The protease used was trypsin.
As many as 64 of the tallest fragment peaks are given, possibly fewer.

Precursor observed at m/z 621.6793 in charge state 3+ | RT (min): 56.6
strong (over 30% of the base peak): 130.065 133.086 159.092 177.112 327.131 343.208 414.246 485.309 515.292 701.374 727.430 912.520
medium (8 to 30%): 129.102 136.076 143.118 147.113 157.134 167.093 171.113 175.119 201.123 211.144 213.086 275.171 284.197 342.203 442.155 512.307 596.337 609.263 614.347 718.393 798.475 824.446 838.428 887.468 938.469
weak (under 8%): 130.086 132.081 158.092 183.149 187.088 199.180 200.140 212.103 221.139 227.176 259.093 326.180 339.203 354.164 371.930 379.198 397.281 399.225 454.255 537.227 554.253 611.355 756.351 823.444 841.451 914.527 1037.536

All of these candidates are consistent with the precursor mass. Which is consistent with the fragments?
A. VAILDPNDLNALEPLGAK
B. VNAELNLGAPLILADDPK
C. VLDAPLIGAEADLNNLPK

Candidate A. b and y ions matched to peaks: 12 for A, 1 for B and 2 for C.

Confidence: 99%
Marked peaks: y1 147.113 | y3 275.171 | y5 485.309 | y6 614.347 | y7 727.430 | y8 798.475 | y9 912.520 | b2 171.113 | b3 284.197 | b4 397.281 | b5 512.307 | b8 838.428 | y1-H2O 129.102 | y1-NH3 130.086 | y2-H2O 200.140 | y2-NH3 201.123 | y6-H2O 596.337 | a2 143.118 | internal DPN 327.131 | internal PLGA 339.203 | internal ILD 342.203 | internal DPND 442.155 | internal PNDLN 554.253